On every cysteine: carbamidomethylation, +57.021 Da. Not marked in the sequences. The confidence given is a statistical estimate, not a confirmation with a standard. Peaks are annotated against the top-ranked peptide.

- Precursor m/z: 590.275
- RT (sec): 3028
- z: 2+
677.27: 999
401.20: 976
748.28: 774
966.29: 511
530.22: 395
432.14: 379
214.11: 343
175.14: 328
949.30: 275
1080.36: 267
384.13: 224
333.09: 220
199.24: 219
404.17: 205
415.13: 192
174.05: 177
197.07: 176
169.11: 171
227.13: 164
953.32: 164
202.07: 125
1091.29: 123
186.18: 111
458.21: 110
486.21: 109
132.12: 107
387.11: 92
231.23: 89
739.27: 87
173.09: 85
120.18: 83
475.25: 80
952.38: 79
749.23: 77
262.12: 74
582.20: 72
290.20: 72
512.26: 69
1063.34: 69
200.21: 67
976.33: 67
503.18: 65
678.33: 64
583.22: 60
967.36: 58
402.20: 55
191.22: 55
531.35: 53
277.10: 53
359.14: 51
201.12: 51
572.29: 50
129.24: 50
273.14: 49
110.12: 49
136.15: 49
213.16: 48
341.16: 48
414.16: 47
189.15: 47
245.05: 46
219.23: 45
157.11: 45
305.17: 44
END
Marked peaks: 175.14 -> y1, 401.20 -> y3, 530.22 -> y4, 677.27 -> y5, 748.28 -> y6, 966.29 -> y7, 1080.36 -> y8, 214.11 -> b2, 432.14 -> b3, 503.18 -> b4, 157.11 -> y1-H2O, 384.13 -> y3-NH3, 512.26 -> y4-H2O, 949.30 -> y7-NH3, 1063.34 -> y8-NH3, 197.07 -> b2-NH3, 414.16 -> b3-H2O, 415.13 -> b3-NH3, 486.21 -> b4-NH3, 186.18 -> a2, 404.17 -> a3, 120.18 -> immonium F, 402.20 -> y3 isotope, 531.35 -> y4 isotope, 678.33 -> y5 isotope, 749.23 -> y6 isotope, 967.36 -> y7 isotope
Sequences that fit:
1. VNW[Dioxidation]AFEPER - 90%
PTMs: dioxidation on W3; Formula: C53H74N14O17; Calculated monoisotopic mass: 1178.5356 Da; Explained intensity: 68%; Bond coverage: 7 of 8; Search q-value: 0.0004; Residues the ladder does not order: P7-E8

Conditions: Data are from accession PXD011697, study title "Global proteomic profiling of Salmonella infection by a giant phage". Taxonomy: Salmonella phage SPN3US. Sample details: material: cells; medium: M9CA medium with glucose. The protease here was trypsin. The data come from Orbitrap Fusion Lumos. Fragment masses are of low resolution, good to about 0.5 m/z.